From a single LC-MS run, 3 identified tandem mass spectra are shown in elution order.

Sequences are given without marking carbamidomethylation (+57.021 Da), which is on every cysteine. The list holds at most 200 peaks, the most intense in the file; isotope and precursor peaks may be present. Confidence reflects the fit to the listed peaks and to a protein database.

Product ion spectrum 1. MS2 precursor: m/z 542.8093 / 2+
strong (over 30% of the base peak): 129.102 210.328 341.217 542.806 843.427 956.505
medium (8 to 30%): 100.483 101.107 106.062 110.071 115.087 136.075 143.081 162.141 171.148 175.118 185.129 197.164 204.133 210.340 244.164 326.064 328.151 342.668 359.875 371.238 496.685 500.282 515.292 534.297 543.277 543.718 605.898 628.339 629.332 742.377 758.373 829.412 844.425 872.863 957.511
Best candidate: KITNQEPVR
Confidence in the match: firm
Elemental formula: C46H81N15O15 | Monoisotopic mass: 1083.6037 Da
Ion assignments: 101.107 a1; 175.118 y1; 371.238 y3; 500.282 y4; 534.297 precursor-NH3++; 542.806 precursor++; 628.339 y5; 742.377 y6; 843.427 y7; 844.425 y7 M+1; 956.505 y8; 957.511 y8 M+1

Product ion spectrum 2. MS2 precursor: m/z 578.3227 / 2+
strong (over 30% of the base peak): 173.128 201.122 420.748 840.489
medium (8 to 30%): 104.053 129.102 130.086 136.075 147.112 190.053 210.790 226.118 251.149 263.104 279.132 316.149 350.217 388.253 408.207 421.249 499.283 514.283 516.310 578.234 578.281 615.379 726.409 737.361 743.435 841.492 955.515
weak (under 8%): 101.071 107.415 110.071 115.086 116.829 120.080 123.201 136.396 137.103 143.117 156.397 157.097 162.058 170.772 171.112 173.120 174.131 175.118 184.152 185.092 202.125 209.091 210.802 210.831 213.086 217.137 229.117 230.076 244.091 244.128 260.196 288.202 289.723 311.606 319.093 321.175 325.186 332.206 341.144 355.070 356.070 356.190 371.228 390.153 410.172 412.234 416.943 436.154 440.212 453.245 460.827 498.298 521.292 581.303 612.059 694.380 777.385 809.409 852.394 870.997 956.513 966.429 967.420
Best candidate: SLDPQVQQLK
Confidence in the match: firm
Elemental formula: C50H86N14O17 | Monoisotopic mass: 1154.6295 Da
Ion assignments: 101.071 imm. Q; 129.102 y1-H2O; 130.086 y1-NH3; 147.112 y1; 173.128 a2; 174.131 a2 M+1; 185.092 internal DP-CO; 201.122 b2; 202.125 b2 M+1; 213.086 internal DP; 226.118 internal PQ; 229.117 internal LD; 260.196 y2; 316.149 b3; 325.186 internal PQV; 341.144 internal DPQ; 356.190 internal QVQ; 371.228 y3-NH3; 388.253 y3; 412.234 y7-NH3++; 420.748 y7++; 421.249 y7++ M+1; 440.212 internal DPQV; 453.245 internal PQVQ; 498.298 y4-H2O; 499.283 y4-NH3; 516.310 y4; 581.303 internal PQVQQ; 615.379 y5; 694.380 internal PQVQQL; 726.409 y6-NH3; 743.435 y6; 840.489 y7; 841.492 y7 M+1; 955.515 y8; 956.513 y8 M+1

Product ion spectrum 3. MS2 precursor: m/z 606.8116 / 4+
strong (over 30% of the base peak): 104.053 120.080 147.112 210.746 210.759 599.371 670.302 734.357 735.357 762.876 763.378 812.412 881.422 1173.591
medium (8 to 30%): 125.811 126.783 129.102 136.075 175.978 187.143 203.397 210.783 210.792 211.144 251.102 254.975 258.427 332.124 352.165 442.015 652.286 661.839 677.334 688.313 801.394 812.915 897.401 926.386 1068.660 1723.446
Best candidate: EKDDVTIVGFFSDEKDPLLEK
Confidence in the match: good
Elemental formula: C109H170N24O38 | Monoisotopic mass: 2423.2108 Da
Ion assignments: 120.080 imm. F; 129.102 y1-H2O; 147.112 y1; 352.165 internal GFF; 599.371 y5; 670.302 b6-H2O; 688.313 b6; 762.876 y13++; 763.378 y13++ M+1; 801.394 b7; 812.412 y14++; 812.915 y14++ M+1; 1173.591 y10

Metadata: The biological material was derived from Actinia fragacea. Experimental condition: extract: SDT buffer protein extract, trypsin digest. Digestion enzyme: trypsin. Mass spectrometer: Q Exactive HF.